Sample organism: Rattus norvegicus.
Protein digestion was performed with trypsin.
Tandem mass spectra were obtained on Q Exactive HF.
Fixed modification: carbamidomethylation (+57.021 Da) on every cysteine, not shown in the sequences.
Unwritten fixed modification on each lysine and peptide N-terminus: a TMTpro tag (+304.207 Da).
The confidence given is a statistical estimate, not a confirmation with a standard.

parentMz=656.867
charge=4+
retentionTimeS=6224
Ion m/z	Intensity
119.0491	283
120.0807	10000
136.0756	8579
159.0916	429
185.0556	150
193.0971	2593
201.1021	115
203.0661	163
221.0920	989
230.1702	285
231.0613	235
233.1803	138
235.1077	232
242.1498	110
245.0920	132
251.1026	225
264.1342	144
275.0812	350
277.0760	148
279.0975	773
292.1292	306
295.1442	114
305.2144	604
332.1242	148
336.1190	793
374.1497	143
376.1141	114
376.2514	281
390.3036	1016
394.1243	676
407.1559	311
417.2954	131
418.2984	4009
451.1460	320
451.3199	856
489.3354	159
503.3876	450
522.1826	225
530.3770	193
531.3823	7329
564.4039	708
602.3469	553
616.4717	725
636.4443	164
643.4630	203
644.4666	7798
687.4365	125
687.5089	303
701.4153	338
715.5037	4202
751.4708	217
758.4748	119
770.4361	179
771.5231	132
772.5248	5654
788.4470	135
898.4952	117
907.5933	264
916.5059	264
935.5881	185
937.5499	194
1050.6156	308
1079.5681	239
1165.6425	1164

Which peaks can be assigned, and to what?
* 136.08 = imm Y
* 451.32 = y1
* 564.40 = y2
* 305.21 = whole tag
* 602.35 = b3
* 701.42 = b4
* 376.25 = b1
* 916.51 = b6
* 1079.57 = b7
* 770.44 = b5-H2O
* 788.45 = b5
* 898.50 = b6-H2O

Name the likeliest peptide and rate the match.
1. APEVSQYIYQVYDSILK, secure, 99%

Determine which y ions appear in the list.
y1 and y2.

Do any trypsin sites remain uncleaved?
No, none.